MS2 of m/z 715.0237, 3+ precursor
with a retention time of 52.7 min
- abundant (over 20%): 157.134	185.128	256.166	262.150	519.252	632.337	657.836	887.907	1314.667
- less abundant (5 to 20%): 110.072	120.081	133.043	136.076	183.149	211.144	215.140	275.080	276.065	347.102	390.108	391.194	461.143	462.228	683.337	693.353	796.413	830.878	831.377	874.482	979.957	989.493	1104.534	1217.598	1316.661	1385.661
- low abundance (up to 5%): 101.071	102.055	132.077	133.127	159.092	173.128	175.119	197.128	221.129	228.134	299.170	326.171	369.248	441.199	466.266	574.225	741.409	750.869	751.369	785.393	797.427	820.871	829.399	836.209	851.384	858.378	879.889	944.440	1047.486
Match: ALALNC(cam)DAPLDDKIGAESRN
Reliability: almost certain, 99%
Chemical formula: C88H147N27O33S
Mass error: +5.5 ppm
Matched intensity: 63%
Backbone bonds with an ion: 11 of 19
From protein: E3 ubiquitin-protein ligase UHRF2 (UHRF2, Q96PU4)
Protein's organism: Homo sapiens
Measured neutral mass: 2142.049 Da
Ion assignments: E immonium (102.055); C(cam) immonium (133.043); a2 (157.134); internal PL-CO (183.149); b2 (185.128); internal PL (211.144); internal LN (228.134); b3 (256.166); internal NC(cam) (275.080); internal C(cam)D (276.065); internal ALN (299.170); internal PLD (326.171); internal C(cam)DA (347.102); b4 (369.248); internal NC(cam)D (390.108); internal PLDD (441.199); internal NC(cam)DA (461.143); b5-NH3 (466.266); y12 2+ (657.836); y13 2+ (693.353); y14 2+ (750.869); y14 2+ iso1 (751.369); b8 (829.399); y15 2+ (830.878); y15 2+ iso1 (831.377); y8 (874.482); y16 2+ (887.907); y17 2+ (944.440); y18 2+ (979.957); y9 (989.493); y10 (1104.534); y11 (1217.598); y12 (1314.667)

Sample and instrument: Species: Homo sapiens. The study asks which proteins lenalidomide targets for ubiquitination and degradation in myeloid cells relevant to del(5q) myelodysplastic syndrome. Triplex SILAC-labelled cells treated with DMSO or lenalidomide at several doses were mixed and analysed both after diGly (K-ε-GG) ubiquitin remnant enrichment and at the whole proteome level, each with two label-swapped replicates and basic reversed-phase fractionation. Sample details: extract: diGly (K-epsilon-GG) ubiquitin remnant enrichment; method: triplex SILAC (light/medium/heavy), basic reversed-phase fractionation, Q Exactive; silac mix: light DMSO, medium lenalidomide 1 uM, heavy lenalidomide 10 uM; fraction: 5. Fragmentation technique: HCD.